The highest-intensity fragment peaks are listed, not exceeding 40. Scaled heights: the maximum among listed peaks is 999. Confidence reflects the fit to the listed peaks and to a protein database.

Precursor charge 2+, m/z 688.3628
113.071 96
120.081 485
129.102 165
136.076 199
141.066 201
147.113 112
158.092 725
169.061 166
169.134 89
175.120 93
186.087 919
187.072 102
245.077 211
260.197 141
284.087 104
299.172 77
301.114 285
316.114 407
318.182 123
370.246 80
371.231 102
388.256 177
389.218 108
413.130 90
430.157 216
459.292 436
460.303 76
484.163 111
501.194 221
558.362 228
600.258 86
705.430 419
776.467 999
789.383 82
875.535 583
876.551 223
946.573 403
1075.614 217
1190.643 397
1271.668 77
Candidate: NADEAVAFVAQLK
Posterior probability: 0.99
Calculated monoisotopic mass: 1374.7143 Da
Error: -2.4 ppm
Bond coverage: 11 of 12
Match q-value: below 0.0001
Observed mass: 1374.711 Da
Peak identities: y1 = 147.113 | y2 = 260.197 | y3 = 388.256 | y4 = 459.292 | y5 = 558.362 | y6 = 705.430 | y7 = 776.467 | y8 = 875.535 | y9 = 946.573 | y10 = 1075.614 | y11 = 1190.643 | b2 = 186.087 | b3 = 301.114 | b4 = 430.157 | b5 = 501.194 | b6 = 600.258 | y1-H2O = 129.102 | y3-H2O = 370.246 | y3-NH3 = 371.231 | b2-NH3 = 169.061 | b3-NH3 = 284.087 | b4-NH3 = 413.130 | b5-NH3 = 484.163 | a2 = 158.092 | internal AD = 187.072 | internal DE = 245.077 | internal VAQ = 299.172 | internal ADE = 316.114 | internal VAF = 318.182 | internal AVAF = 389.218 | immonium F = 120.081

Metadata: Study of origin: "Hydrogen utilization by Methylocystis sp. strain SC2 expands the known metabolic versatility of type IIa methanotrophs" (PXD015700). Sampled organism(s): Methylocystis hydrogenophila. Conditions of this sample: strain: SC2; material: cells. The proteins underwent trypsin digestion. Mass spectrometer used: Q Exactive.